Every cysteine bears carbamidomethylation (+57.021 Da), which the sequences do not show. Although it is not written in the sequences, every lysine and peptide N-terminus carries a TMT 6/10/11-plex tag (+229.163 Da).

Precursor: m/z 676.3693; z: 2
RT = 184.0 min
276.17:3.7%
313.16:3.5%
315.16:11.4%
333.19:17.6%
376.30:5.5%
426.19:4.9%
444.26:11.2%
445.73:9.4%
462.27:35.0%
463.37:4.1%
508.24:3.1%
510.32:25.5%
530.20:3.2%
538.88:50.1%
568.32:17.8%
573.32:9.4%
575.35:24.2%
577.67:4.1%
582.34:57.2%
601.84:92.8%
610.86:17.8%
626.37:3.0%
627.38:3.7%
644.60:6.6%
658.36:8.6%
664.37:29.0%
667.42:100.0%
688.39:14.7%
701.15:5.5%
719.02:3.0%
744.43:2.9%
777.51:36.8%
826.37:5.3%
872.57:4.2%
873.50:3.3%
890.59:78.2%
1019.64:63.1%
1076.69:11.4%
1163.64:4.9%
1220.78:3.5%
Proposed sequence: DYGVLLEGSGL
Posterior probability: 0.99
Elemental formula: C58[13C]4H99N12[15N]O20
Calculated mass: 1350.7234 Da
Precursor error: +0.5 ppm
Explained intensity: 58%
Bond coverage: 8 of 10
Protein match: Thioredoxin-dependent peroxide reductase, mitochondrial (PRDX3, P30048)
Residues: 171-181
Residues whose order the peaks leave open: D1-Y2, G3-V4
Peak identities:
ion	m/z
y3+	276.17
y4+	333.19
y5+	462.27
y6+	575.35
y7+	688.39
b2+	508.24
b4+	664.37
b5+	777.51
b6+	890.59
b7+	1019.64
b8+	1076.69
b9+	1163.64
b10+	1220.78
y4-H2O+	315.16
y5-H2O+	444.26
y9-H2O+	826.37
b6-H2O+	872.57
p-H2O++	667.42
y5+ isotope	463.37

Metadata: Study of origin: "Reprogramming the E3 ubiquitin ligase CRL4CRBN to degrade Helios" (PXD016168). The biological material was derived from Homo sapiens. The protease used was trypsin. Peptides were fragmented with CID and the spectra were recorded on Orbitrap Fusion Lumos. Fragment masses are of low resolution, good to about 0.5 m/z.